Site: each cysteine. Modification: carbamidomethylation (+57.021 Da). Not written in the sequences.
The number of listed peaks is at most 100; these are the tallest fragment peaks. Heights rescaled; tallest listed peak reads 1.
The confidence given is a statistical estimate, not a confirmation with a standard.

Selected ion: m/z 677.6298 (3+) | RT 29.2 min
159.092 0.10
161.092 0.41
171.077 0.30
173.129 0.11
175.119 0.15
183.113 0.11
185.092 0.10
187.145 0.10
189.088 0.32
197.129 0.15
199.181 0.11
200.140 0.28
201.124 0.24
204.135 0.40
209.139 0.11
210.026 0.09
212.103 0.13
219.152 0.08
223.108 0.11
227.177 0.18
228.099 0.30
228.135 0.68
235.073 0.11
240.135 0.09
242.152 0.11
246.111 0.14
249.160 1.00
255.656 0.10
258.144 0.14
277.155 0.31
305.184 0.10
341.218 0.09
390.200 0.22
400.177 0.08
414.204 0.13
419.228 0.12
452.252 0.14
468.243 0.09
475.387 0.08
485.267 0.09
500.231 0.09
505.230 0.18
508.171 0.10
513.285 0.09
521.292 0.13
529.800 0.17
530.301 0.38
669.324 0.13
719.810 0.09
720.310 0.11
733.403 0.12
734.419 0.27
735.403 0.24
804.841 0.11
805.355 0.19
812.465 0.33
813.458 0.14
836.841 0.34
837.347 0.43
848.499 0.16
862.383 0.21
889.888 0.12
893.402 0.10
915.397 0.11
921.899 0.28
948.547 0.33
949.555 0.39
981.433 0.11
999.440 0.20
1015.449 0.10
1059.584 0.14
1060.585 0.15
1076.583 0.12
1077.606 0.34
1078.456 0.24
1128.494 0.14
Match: STGISM[Oxidation]YFEHDLEDGEGK, probability 0.99
Elemental formula: C86H127N21O34S | Theoretical neutral mass: 2029.8575 Da | Precursor error: +5.0 ppm | Explained intensity: 32% | Observed mass: 2029.868 Da | Order taken from the database: S1-T2, S5-M6, Y7-F8, D11-E13, G15-E16, G17-K18
Interpreted peaks: 161.092 -> a2 | 171.077 -> b2-H2O | 189.088 -> b2 | 204.135 -> y2 | 228.099 -> b3-H2O | 240.135 -> internal GIS-H2O | 246.111 -> b3 | 258.144 -> internal GIS | 390.200 -> y4 | 500.231 -> y9 2+ | 505.230 -> y5 | 719.810 -> y12 2+ | 720.310 -> y12 2+ M+1 | 836.841 -> y14 2+ | 837.347 -> y14 2+ M+1 | 862.383 -> y8 | 893.402 -> y15 2+ | 921.899 -> y16 2+ | 981.433 -> y9-H2O | 999.440 -> y9 | 1128.494 -> y10

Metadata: Experimental condition: organism: Plasmodium falciparum; strain: NF54; extract: streptavidin pull-down of biotinylated proteins; method: nanoLC-MS/MS Orbitrap Exploris 480 DDA positive mode. The enzyme used for digestion was trypsin. MS2 fragmentation method: HCD.